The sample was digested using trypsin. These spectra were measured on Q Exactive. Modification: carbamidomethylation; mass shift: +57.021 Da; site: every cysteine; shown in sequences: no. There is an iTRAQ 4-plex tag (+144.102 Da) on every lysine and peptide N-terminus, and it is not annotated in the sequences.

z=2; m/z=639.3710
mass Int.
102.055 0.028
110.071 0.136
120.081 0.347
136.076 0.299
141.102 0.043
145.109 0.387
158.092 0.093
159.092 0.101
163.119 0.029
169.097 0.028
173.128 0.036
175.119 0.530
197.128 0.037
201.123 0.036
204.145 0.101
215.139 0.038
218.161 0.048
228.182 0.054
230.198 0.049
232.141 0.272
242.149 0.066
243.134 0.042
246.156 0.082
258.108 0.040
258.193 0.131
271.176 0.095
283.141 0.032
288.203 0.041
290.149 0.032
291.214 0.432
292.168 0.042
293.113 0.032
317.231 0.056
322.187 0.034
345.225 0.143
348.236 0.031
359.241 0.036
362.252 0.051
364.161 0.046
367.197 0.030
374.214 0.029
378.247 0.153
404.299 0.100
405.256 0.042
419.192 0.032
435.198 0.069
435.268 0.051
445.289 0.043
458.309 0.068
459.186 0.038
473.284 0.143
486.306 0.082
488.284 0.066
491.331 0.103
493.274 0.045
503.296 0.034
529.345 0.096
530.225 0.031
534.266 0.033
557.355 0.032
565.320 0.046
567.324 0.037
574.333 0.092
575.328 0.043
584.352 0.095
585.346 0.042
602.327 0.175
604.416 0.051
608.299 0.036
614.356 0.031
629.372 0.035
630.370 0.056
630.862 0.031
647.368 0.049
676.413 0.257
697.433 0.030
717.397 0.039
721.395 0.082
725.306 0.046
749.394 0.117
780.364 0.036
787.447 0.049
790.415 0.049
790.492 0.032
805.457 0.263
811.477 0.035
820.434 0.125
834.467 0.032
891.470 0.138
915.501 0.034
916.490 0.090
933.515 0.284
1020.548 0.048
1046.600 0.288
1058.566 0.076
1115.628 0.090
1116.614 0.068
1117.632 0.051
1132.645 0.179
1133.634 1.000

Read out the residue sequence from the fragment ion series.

The precursor is at m/z 639.3710, its charge is 2+, and its neutral mass is 1276.727 Da.

y ladder, starting at 19.018 for water plus a proton, read from the C-terminus:
y1 175.119: +156.101 = R
y2 288.203: +113.084 = L/I
y4 458.309: +170.106 = perhaps A + V, or G + L/I (order unknown)
y5 529.345: +71.036 = A
y6 676.413: +147.068 = F
y7 805.457: +129.044 = E
y8 933.515: +128.058 = Q
y9 1046.600: +113.085 = L/I
MH+ minus the last y ion: 231.13 = S with the terminal +144.10

Beginning at a proton (1.007), read the b ions from the N-terminus:
b1 232.141: +231.134 = S with the terminal +144.10
b2 345.225: +113.084 = L/I
b3 473.284: +128.059 = Q
b4 602.327: +129.043 = E
b5 749.394: +147.067 = F
b6 820.434: +71.040 = A
b7 891.470: +71.036 = A
What remains between the final b ion and the whole peptide (MH+, less water)? 368.25 = a gap, left open

The complement of y 288.203 lies 99.07 from b 891.470: V

Matched peptide: SLQEFAAVLR. Calculated mass: 1276.726 Da. The ladders do not distinguish L from I.

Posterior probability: 99%
Ions assigned: 175.119: y1; 288.203: y2; 458.309: y4; 529.345: y5; 676.413: y6; 805.457: y7; 933.515: y8; 1046.600: y9; 232.141: b1; 345.225: b2; 473.284: b3; 602.327: b4; 749.394: b5; 820.434: b6; 891.470: b7; 158.092: y1-NH3; 271.176: y2-NH3; 787.447: y7-H2O; 915.501: y8-H2O; 916.490: y8-NH3; 204.145: a1; 317.231: a2; 445.289: a3; 574.333: a4; 721.395: a5; 630.370: prec-H2O++; 630.862: prec-NH3++; 242.149: internal-LQ; 258.108: internal-QE; 290.149: internal-FAA; 419.192: internal-EFAA; 102.055: E immonium; 120.081: F immonium; 145.109: whole tag